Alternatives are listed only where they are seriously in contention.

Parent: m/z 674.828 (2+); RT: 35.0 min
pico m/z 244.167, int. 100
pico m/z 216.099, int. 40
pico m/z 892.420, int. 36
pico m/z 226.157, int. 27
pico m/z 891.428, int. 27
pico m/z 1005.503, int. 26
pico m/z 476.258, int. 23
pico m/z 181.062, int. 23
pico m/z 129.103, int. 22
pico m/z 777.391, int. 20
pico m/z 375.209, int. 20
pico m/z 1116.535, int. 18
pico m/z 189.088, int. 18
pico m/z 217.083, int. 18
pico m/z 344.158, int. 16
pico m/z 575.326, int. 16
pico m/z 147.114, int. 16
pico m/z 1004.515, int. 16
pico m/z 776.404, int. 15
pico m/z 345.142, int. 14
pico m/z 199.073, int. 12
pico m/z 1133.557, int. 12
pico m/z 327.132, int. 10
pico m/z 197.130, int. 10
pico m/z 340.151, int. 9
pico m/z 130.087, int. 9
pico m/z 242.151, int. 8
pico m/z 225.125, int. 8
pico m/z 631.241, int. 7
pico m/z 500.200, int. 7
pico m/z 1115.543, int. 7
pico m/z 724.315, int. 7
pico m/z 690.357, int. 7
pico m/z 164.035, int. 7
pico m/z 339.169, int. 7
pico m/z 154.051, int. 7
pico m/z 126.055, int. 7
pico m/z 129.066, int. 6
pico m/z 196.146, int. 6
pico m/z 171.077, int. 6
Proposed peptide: SQQLDSN[Deamidated]VTMPK (98%)
Mods: deamidation on N7
Elemental formula: C55H93N15O22S
Theoretical neutral mass: 1347.6340 Da
Source protein: Gem-associated protein 2 (GEMIN2, O14893)
Residues: 126-137
Organism: Homo sapiens
Neutral mass: 1347.641 Da
Order taken from the database: S1-Q2
Assignments: 244.167 = y2, 216.099 = b2, 892.420 = y8, 226.157 = y2-H2O, 1005.503 = y9, 476.258 = y4, 129.103 = y1-H2O, 777.391 = y7, 375.209 = y3, 1116.535 = y10-NH3, 344.158 = b3, 575.326 = y5, 147.114 = y1, 199.073 = b2-NH3, 1133.557 = y10, 327.132 = b3-NH3, 130.087 = y1-NH3, 242.151 = QL internal, 1115.543 = y10-H2O, 690.357 = y6

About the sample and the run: Biological source: Homo sapiens. The digesting enzyme was trypsin. MS/MS fragmentation: HCD.